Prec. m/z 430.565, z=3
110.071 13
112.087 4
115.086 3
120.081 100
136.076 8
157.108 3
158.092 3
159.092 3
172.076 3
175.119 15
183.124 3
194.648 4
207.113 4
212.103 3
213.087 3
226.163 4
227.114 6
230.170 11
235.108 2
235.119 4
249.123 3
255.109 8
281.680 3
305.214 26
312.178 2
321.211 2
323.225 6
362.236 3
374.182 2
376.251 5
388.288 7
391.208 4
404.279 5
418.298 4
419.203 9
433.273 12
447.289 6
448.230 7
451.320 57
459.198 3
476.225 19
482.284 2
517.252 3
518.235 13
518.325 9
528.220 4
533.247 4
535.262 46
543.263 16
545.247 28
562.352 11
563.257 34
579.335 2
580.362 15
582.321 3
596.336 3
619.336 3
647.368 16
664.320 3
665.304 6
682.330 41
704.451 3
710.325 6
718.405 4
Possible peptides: {"RDFGSFEK(tmtpro)": "firm, 98%"}
Modified residues: a TMTpro tag on K8
Molecular formula: C52[13C]7H89N13[15N]2O17
Theoretical neutral mass: 1288.6736 Da
Bond coverage: 5 of 7
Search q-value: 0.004
Protein: Superoxide dismutase [Mn], mitochondrial (Sod2, P09671)
Taxon: Mus musculus
Neutral mass: 1288.673 Da
Residues the ladder does not order: R1-F3
Fragment assignments:
110.071 13 unassigned
112.087 4 R-NH3 immonium
115.086 3 unassigned
120.081 100 F immonium
136.076 8 unassigned
157.108 3 unassigned
158.092 3 unassigned
159.092 3 unassigned
172.076 3 unassigned
175.119 15 unassigned
183.124 3 unassigned
194.648 4 unassigned
207.113 4 SF-CO internal
212.103 3 unassigned
213.087 3 unassigned
226.163 4 y1^2+
227.114 6 unassigned
230.170 11 unassigned
235.108 2 SF internal
235.119 4 unassigned
249.123 3 unassigned
255.109 8 b2-NH3
281.680 3 y2-H2O^2+
305.214 26 intact tag
312.178 2 unassigned
321.211 2 unassigned
323.225 6 unassigned
362.236 3 unassigned
374.182 2 unassigned
376.251 5 unassigned
388.288 7 unassigned
391.208 4 a3
404.279 5 unassigned
418.298 4 unassigned
419.203 9 b3
433.273 12 unassigned
447.289 6 unassigned
448.230 7 a4
451.320 57 y1
459.198 3 b4-NH3
476.225 19 b4
482.284 2 unassigned
517.252 3 unassigned
518.235 13 unassigned
518.325 9 unassigned
528.220 4 unassigned
533.247 4 unassigned
535.262 46 a5
543.263 16 unassigned
545.247 28 b5-H2O
562.352 11 y2-H2O
563.257 34 b5
579.335 2 unassigned
580.362 15 y2
582.321 3 unassigned
596.336 3 unassigned
619.336 3 unassigned
647.368 16 unassigned
664.320 3 unassigned
665.304 6 unassigned
682.330 41 a6
704.451 3 unassigned
710.325 6 b6
718.405 4 unassigned

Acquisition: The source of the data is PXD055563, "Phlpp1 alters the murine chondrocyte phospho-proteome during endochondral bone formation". Origin (species): Mus musculus. Recorded for this sample: material: chondrocytes; extract: total protein (unenriched); fraction: 08. Proteolysis: trypsin. Acquisition was done on Orbitrap Fusion Lumos.